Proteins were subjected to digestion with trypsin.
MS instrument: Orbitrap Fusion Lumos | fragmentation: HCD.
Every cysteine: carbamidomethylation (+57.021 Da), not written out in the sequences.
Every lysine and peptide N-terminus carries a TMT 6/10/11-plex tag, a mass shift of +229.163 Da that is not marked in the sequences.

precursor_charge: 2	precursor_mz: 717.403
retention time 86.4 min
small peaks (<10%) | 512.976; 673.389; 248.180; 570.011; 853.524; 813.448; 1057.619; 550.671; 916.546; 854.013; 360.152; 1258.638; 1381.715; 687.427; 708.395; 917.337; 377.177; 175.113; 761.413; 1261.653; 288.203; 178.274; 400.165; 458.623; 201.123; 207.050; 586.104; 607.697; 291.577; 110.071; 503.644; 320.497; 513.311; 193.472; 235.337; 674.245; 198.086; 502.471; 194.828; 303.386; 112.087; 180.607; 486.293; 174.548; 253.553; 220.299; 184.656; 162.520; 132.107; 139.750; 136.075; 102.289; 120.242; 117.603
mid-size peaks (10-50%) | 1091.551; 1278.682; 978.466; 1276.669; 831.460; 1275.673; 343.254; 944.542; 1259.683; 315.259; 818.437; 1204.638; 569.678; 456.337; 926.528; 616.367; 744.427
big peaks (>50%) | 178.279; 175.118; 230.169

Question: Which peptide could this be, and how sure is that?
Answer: LLCGASLISDR
Estimated probability: 99%
Also possible: -

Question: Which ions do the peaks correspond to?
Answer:
y1	175.12
y3	377.18
y7	761.41
y8	818.44
y9	978.47
y10	1091.55
b1	343.25
b2	456.34
b3	616.37
b4	673.39
b5	744.43
b6	831.46
b7	944.54
b8	1057.62
b10	1259.68
y3-NH3	360.15
b6-H2O	813.45
b7-H2O	926.53
a1	315.26
a7	916.55
prec-H2O²⁺	708.40
int. SL	201.12
immonium R-NH3	112.09
whole tag	230.17